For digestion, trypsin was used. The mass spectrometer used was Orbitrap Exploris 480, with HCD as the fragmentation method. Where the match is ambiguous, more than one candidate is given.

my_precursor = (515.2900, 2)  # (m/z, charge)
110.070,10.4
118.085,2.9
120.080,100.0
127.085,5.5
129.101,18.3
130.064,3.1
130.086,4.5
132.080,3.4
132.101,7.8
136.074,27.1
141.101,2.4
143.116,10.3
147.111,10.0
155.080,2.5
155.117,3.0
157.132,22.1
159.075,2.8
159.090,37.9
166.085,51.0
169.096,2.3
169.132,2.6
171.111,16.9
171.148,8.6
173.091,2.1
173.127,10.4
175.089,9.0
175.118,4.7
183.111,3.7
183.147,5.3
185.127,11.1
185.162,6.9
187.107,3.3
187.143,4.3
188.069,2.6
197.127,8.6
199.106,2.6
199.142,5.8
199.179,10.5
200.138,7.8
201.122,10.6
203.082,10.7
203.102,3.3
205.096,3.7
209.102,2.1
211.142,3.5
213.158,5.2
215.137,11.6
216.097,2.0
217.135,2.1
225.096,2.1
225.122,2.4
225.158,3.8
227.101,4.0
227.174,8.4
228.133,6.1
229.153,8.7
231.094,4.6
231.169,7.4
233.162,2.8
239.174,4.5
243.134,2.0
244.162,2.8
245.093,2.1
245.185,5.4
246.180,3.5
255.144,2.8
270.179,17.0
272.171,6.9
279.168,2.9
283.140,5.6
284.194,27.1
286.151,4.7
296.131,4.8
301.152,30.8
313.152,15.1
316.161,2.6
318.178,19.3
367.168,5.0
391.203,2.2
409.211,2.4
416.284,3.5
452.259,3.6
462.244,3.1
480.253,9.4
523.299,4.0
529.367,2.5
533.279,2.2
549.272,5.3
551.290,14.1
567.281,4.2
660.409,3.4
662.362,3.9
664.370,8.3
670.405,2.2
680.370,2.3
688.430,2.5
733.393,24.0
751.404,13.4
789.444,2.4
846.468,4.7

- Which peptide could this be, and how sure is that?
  {"ALASHALSIF": "firm"}

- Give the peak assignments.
  - imm. H, 110.070
- imm. F, 120.080
- a2, 157.132
- y1, 166.085
- b2, 185.127
- y2, 279.168
- ASH internal, 296.131
- ASHA internal, 367.168
- a5, 452.259
- b5-H2O, 462.244
- b5, 480.253
- b6-H2O, 533.279
- b6, 551.290
- b7, 664.370
- b8-H2O, 733.393
- b8, 751.404

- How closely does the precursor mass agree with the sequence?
  Calculated m/z: 515.2900; error: 0.0 ppm.

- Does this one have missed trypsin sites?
  It has none.